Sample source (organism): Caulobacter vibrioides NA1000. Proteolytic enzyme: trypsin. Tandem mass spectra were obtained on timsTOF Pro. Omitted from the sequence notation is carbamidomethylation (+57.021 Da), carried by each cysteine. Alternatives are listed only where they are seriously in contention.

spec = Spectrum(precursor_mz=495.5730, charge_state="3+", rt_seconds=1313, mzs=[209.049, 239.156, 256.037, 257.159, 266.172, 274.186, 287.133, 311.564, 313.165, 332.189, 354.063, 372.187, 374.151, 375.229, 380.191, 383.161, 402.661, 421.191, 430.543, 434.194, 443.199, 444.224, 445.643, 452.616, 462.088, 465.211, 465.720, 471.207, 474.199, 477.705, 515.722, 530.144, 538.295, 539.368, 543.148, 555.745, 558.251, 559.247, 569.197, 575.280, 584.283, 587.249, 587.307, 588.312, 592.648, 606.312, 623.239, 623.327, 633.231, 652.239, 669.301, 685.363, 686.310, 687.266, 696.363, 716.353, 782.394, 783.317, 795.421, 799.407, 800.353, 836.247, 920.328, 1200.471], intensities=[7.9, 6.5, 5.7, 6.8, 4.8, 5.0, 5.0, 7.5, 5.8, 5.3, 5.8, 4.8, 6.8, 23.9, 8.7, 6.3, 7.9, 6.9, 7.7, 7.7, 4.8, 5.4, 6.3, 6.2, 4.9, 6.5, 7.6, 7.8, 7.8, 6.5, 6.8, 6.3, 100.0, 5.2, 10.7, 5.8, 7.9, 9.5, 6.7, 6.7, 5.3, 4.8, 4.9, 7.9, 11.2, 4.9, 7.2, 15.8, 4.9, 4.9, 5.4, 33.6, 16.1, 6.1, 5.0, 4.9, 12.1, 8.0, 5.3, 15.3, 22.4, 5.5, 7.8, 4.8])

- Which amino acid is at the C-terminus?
  Arginine, i.e. R.

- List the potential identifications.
  KQDADQNFYTVR
Confidence: near certain
Lower-ranked matches: none

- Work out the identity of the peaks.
  274.186 → y2+
375.229 → y3+
538.295 → y4+
685.363 → y5+
799.407 → y6+
257.159 → b2+
372.187 → b3+
558.251 → b5+
686.310 → b6+
800.353 → b7+
555.745 → b9++
783.317 → b7-NH3+
465.211 → b8-H2O++